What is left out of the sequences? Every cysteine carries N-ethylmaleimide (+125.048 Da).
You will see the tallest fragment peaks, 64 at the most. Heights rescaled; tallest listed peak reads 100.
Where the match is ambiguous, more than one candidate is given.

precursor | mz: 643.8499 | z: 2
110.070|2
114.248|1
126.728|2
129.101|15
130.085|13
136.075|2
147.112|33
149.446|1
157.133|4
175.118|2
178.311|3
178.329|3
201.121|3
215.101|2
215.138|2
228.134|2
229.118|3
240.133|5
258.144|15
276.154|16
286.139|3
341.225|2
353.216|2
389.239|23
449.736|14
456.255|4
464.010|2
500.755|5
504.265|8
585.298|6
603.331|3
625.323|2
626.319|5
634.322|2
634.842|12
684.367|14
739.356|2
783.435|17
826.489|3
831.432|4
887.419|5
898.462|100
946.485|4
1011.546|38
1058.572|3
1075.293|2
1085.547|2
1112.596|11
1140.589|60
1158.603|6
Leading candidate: ALRDEVVDLEK (almost certain)
Modified residues: none | Molecular formula: C55H95N15O20 | Precursor error: -2.0 ppm | Share of listed intensity explained: 84% | Cleavages seen: 8 of 10 | Neutral mass: 1285.685 Da
Labelled peaks: b8 = 898.462, b10 = 1140.589, b9 = 1011.546, y1 = 147.112, y3 = 389.239, b7 = 783.435, y2 = 276.154, y2-H2O = 258.144, y1-H2O = 129.101, b8²⁺ = 449.736, b6 = 684.367, y1-NH3 = 130.085, parent-H2O²⁺ = 634.842, a10 = 1112.596, y4 = 504.265, b5 = 585.298, a2 = 157.133, b4 = 456.255, y5 = 603.331, int(EV) = 229.118, int(EV-CO) = 201.121, b3 = 341.225, y9-NH3 = 1085.547, int(VD) = 215.101

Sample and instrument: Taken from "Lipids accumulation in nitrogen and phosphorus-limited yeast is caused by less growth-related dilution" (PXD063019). Species in the dataset: Yarrowia lipolytica and Rhodotorula toruloides. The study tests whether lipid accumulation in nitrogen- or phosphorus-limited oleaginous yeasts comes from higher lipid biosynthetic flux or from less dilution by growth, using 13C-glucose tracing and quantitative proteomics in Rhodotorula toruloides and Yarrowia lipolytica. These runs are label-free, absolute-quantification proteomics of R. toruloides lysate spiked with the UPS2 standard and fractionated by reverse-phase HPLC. Sample details: strain: IFO0880; material: cells; method: label-free data-dependent acquisition, Orbitrap Fusion Lumos. Cleavage enzyme: trypsin. MS/MS fragmentation: HCD.